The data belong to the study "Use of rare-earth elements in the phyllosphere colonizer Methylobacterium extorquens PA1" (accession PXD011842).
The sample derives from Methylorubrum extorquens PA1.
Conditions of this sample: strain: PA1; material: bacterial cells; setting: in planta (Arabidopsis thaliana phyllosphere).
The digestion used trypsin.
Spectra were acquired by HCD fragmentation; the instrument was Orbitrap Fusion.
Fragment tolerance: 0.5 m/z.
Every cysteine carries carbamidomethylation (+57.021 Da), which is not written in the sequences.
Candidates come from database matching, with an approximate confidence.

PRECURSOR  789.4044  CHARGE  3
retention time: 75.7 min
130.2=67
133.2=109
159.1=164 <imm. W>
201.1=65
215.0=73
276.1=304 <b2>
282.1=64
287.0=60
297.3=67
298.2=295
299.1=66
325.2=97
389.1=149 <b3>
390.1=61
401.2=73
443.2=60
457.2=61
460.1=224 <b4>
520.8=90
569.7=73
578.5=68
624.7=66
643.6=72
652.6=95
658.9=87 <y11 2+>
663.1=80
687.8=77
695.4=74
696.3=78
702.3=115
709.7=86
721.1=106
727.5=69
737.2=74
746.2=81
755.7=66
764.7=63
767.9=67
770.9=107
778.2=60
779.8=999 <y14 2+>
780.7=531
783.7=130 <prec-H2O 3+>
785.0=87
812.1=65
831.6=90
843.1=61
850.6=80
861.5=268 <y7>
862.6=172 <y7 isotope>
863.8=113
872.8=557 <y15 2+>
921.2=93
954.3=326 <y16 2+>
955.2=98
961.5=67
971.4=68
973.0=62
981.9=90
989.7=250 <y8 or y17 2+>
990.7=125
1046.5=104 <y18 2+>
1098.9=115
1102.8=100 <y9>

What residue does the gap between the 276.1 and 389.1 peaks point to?
The step is 113.0; leucine or isoleucine (L/I) has residue mass 113.1 and matches it.

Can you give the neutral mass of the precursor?
The value is 2365.191 Da, the product of (m/z − 1.00728) and 3.

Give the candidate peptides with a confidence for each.
DCLAYWPSGTIIKPQYAVQR (confidence 99%)